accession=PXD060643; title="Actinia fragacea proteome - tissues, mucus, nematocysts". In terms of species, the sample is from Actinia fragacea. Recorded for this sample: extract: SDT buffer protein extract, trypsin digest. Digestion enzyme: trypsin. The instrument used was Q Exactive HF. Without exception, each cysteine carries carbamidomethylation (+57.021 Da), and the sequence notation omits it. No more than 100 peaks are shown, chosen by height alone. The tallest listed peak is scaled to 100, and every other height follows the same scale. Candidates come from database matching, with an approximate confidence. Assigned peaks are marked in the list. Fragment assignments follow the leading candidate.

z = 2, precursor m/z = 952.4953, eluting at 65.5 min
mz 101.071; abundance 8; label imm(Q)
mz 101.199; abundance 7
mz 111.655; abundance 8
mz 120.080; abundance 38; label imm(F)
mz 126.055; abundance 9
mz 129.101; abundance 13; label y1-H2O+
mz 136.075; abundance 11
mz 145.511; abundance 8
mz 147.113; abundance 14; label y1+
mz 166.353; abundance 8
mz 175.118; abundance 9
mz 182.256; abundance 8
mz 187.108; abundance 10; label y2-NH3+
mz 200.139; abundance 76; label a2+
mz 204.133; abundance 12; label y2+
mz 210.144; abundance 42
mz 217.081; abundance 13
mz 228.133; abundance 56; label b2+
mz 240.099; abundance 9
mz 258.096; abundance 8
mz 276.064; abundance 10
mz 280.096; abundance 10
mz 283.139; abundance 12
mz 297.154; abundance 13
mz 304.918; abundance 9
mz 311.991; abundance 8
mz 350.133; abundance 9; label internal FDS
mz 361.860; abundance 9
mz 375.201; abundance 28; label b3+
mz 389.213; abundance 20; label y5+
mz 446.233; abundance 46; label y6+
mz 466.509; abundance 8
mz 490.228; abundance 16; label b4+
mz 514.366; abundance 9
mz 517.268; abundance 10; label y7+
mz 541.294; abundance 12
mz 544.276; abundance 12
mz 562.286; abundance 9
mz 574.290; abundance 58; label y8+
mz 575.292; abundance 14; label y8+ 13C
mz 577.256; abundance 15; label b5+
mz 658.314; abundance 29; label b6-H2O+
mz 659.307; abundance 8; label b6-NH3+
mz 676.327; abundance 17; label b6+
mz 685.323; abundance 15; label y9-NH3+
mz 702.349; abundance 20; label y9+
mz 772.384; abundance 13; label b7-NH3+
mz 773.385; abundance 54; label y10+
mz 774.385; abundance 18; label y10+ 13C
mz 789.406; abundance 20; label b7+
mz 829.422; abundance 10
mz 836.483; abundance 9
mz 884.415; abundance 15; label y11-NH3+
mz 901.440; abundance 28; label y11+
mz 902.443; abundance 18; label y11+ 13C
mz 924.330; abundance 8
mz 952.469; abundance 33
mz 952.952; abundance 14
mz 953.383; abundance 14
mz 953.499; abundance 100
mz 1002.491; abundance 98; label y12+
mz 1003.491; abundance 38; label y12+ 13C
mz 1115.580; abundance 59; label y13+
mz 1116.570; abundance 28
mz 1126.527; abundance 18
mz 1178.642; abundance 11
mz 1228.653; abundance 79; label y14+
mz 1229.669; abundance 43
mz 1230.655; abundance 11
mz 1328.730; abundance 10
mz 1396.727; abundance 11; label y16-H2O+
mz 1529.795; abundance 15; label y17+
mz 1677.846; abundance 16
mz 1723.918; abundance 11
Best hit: NLFDSVLLTQAQGAGGGAGK
Reliability: confident, 99%
Elemental formula: C82H134N24O28; Calculated mass: 1902.9799 Da; Error: -2.0 ppm; Share of listed intensity explained: 63%; Bonds covered: 16 of 19; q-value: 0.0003; Source protein: Dynein axonemal heavy chain 7 (LOC116286870, A0A6P8H0V9); Measured neutral mass: 1902.976 Da; Order not shown by the fragments: N1-L2, G16-A18